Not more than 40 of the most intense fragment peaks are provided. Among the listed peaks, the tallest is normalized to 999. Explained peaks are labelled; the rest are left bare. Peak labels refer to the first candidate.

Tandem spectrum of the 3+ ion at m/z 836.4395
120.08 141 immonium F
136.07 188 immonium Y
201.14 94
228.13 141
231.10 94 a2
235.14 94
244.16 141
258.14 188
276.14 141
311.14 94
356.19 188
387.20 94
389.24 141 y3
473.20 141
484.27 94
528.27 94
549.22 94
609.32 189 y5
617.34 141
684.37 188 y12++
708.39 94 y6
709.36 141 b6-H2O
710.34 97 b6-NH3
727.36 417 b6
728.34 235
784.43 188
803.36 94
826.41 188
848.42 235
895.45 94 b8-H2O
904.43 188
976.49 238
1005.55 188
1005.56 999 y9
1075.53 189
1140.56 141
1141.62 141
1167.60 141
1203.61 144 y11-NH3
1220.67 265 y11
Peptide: EEIQNLVSNIFSQPSLVGYIEK
Certainty: high, 90%
Other candidates: none in contention
Chemical formula: C113H179N27O37; Mass error: +0.5 ppm; Matched intensity: 45%; Neutral mass: 2506.297 Da

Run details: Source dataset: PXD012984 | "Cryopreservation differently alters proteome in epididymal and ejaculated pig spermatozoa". Source species: Sus scrofa domesticus. Experimental condition: material: spermatozoa. Digestion enzyme: trypsin. Instrument for these spectra: TripleTOF 5600.